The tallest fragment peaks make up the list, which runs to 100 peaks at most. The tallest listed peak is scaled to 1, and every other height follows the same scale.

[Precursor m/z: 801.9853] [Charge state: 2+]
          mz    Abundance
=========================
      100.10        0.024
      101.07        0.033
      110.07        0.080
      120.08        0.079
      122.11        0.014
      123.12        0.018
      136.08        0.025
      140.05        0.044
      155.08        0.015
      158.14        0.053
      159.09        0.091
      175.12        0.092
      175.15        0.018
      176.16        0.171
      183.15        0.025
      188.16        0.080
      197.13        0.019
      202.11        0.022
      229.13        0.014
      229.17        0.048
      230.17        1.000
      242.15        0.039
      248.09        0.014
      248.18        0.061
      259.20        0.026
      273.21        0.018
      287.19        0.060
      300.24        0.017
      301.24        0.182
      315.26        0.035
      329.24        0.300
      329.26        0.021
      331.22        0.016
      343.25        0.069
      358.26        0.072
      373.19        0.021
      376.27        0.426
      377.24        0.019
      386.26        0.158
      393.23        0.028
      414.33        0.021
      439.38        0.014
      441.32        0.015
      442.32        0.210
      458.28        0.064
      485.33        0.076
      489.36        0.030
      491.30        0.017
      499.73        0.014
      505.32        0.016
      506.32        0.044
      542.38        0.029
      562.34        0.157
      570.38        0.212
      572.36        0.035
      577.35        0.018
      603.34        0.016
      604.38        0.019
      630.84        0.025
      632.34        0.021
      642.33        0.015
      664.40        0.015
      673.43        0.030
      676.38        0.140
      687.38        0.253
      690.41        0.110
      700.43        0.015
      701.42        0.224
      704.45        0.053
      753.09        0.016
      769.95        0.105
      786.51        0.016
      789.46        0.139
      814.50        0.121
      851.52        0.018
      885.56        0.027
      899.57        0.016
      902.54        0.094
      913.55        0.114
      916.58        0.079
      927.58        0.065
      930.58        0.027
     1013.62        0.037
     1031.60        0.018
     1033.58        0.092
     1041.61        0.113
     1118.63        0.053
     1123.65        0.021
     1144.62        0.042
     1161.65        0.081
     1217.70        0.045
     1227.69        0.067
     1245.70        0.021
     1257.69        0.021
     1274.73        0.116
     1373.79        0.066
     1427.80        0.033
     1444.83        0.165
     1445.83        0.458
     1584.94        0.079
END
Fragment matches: 376.27 y1 | 505.32 y2 | 562.34 y3 | 676.38 y4 | 789.46 y5 | 902.54 y6 | 1033.58 y7 | 1161.65 y8 | 1274.73 y9 | 329.24 b1 | 442.32 b2 | 570.38 b3 | 701.42 b4 | 814.50 b5 | 927.58 b6 | 1227.69 b9 | 358.26 y1-H2O | 1144.62 y8-NH3 | 1257.69 y9-NH3 | 301.24 a1 | 414.33 a2 | 542.38 a3 | 673.43 a4 | 786.51 a5 | 373.19 IQM internal | 101.07 imm(Q) | 230.17 whole tag
Putative peptide: [TMT6plex]-VIQMILNGEK[TMT6plex]
Match probability: 0.99
Modified residues: a TMT 6/10/11-plex tag on the N-terminus and a TMT 6/10/11-plex tag on K10; Precursor mass error: -1.2 ppm; Share of listed intensity explained: 50%; Backbone bonds with an ion: 9 of 9

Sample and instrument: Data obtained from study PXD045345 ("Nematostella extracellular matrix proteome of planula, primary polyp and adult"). The sample derives from Nematostella vectensis. The sample: material: decellularized mesoglea (extracellular matrix). Digestion was done with trypsin. Instrument = Q Exactive.